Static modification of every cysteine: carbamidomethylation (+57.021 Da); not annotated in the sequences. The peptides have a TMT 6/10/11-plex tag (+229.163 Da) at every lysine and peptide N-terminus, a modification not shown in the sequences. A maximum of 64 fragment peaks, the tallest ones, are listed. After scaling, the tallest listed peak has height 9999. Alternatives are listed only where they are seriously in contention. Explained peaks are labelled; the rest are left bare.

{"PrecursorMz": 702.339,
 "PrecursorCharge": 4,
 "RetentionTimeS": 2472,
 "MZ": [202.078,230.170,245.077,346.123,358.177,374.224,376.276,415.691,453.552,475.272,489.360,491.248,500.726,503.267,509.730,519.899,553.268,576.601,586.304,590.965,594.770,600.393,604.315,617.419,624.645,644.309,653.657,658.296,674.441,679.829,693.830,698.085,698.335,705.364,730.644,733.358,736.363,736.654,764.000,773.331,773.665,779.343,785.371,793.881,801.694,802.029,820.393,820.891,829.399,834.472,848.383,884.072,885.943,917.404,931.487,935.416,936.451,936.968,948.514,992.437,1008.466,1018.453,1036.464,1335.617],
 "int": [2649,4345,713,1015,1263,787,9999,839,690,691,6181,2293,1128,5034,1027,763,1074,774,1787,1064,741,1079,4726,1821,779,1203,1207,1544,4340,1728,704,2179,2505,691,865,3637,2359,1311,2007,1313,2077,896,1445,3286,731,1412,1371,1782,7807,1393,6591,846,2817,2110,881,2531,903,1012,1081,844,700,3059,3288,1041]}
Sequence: not identified

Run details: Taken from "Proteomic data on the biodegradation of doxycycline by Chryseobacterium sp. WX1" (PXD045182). Organism of origin: Chryseobacterium sp. P567. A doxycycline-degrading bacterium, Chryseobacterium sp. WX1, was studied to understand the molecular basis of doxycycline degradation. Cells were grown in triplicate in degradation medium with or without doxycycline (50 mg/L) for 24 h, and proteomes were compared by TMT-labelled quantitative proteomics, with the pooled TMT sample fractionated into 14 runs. Experimental condition: strain: WX1; material: cells; time: 24 h; medium: doxycycline degradation medium. The protease here was trypsin. Acquisition details: instrument Orbitrap Exploris 480, fragmentation HCD.